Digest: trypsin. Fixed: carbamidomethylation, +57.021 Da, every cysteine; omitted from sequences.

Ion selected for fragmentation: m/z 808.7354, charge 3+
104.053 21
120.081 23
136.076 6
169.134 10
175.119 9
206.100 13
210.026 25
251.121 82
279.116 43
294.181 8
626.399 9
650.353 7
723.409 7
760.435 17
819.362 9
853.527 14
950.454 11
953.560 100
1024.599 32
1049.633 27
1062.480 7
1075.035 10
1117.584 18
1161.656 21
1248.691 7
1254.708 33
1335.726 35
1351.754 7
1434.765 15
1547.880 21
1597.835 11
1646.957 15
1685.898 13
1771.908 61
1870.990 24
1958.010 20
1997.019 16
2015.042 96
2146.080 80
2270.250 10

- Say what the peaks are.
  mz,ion
175.119,y1+ +R
953.560,y8+
1024.599,y9+ +A
1161.656,y10+ +H
1248.691,y11+ +S
1335.726,y12+ +S
1597.835,y14+ +YV
1771.908,y16+ +SS
1870.990,y17+ +V
1958.010,y18+ +S
2015.042,y19+ +G
2146.080,y20+ +M
279.116,b2+ +MF
1997.019,y19-H2O+
251.121,a2+
104.053,immonium M
120.081,immonium F
136.076,immonium Y

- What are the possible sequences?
  MFMGSVSSYVSSHAPCPVIVIR (0.99)

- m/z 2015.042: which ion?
  At m/z 2015.042 the ion is y19+, which denotes the last 19 residues (GSVSSYVSSHAPCPVIVIR), charge 1+.

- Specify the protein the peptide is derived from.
  Universal stress domain containing protein (ACA1_174480, L8HHU8), residues 251 to 272.